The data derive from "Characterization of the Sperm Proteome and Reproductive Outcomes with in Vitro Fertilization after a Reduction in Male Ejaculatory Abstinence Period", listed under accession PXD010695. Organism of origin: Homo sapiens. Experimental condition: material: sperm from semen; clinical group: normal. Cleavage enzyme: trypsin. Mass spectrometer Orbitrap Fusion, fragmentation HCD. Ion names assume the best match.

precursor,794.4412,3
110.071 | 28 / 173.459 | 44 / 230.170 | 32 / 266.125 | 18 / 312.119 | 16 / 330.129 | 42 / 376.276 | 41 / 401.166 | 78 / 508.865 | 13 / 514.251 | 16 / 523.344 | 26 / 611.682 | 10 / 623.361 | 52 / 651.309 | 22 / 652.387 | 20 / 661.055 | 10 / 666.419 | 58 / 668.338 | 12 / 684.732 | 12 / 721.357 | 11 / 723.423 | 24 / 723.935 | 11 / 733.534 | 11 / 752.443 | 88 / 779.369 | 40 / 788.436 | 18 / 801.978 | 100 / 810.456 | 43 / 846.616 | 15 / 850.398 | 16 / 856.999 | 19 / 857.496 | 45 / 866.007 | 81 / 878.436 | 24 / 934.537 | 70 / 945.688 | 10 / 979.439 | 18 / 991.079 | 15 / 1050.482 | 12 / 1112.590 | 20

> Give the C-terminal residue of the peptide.
K (lysine).

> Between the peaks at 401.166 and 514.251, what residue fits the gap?
The distance between the peaks is 113.085, which fits the residue mass of leucine or isoleucine (L/I), 113.084.

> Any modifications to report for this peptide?
Yes, it is modified: acetylation on the N-terminus, a TMT 6/10/11-plex tag on K17 and a TMT 6/10/11-plex tag on K18.

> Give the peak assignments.
* 376.276 = y1
* 733.534 = y2
* 846.616 = y3
* 945.688 = y4
* 508.865 = y5++
* 666.419 = y8++
* 723.935 = y9++
* 752.443 = y10++
* 801.978 = y11++
* 866.007 = y12++
* 934.537 = y13++
* 991.079 = y14++
* 684.732 = y15+++
* 330.129 = b3
* 401.166 = b4
* 514.251 = b5
* 651.309 = b6
* 779.369 = b7
* 878.436 = b8
* 1050.482 = b10
* 856.999 = y12-H2O++
* 857.496 = y12-NH3++
* 312.119 = b3-H2O
* 788.436 = p-H2O+++
* 266.125 = internal HQ
* 110.071 = Imm-H
* 230.170 = tag ion

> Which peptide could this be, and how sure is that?
(+42.01)-ASEALHQVGDGEEAVLK(+229.16)K(+229.16) (high, 99%)